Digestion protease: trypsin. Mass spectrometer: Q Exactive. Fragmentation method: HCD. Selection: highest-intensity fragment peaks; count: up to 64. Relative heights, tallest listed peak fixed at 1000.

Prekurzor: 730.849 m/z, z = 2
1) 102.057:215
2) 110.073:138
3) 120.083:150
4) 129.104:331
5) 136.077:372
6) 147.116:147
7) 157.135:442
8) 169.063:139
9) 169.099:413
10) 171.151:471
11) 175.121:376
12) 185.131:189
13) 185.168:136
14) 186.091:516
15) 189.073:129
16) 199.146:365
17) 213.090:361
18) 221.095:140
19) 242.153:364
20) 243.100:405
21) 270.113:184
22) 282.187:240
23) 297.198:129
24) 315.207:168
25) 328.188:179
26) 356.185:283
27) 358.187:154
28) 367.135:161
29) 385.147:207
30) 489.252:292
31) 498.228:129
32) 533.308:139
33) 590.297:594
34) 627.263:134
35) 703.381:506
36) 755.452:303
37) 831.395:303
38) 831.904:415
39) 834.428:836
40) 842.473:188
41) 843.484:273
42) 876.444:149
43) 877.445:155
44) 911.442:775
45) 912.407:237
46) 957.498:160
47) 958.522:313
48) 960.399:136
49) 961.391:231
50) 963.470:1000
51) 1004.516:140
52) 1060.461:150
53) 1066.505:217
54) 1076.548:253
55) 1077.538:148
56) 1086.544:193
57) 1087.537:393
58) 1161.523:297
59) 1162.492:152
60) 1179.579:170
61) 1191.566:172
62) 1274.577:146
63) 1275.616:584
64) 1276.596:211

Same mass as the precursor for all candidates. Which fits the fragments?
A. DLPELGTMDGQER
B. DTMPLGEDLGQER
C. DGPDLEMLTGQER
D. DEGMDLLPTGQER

C = DGPDLEMLTGQER.

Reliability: near certain
Peak assignments: y1 = 175.12 | y4 = 489.25 | y5 = 590.30 | y6 = 703.38 | y7 = 834.43 | y8 = 963.47 | y9 = 1076.55 | y10 = 1191.57 | b3 = 270.11 | b4 = 385.15 | b5 = 498.23 | b6 = 627.26 | b4-H2O = 367.14 | imm E = 102.06